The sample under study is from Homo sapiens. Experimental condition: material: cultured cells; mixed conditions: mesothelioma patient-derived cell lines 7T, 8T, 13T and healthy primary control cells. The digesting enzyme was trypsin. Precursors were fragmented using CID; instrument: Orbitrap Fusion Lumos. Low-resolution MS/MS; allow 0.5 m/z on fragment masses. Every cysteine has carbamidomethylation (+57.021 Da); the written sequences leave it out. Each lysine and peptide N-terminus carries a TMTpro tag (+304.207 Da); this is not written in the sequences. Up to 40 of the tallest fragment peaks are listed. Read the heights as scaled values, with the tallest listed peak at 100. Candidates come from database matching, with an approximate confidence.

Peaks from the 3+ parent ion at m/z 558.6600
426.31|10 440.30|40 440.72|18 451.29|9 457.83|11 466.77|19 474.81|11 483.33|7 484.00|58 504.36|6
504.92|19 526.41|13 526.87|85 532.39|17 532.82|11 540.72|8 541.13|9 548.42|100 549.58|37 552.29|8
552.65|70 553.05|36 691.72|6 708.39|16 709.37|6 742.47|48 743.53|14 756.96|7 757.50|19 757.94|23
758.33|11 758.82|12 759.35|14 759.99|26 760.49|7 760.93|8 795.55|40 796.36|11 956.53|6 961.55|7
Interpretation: NIPIHSCPK 99%
PTMs: only the fixed ones | Elemental formula: C62[13C]14H126N16[15N]4O19S | Precursor mass error: +0.1 ppm | Explained intensity: 57% | Cleavages seen: 6 of 8 | Species: Homo sapiens
Annotated peaks: 548.42: y(2) | 552.65: prec-18^3+ | 484.00: b(6)^2+ | 742.47: b(4) | 440.30: b(5)^2+ | 795.55: y(4) | 549.58: y(2) M+1 | 466.77: y(5)^2+ | 532.39: b(2) | 708.39: y(3) | 743.53: b(4) M+1 | 474.81: b(6)-18^2+ | 796.36: y(4) M+1 | 451.29: y(1) | 709.37: y(3) M+1 | 504.36: a(2)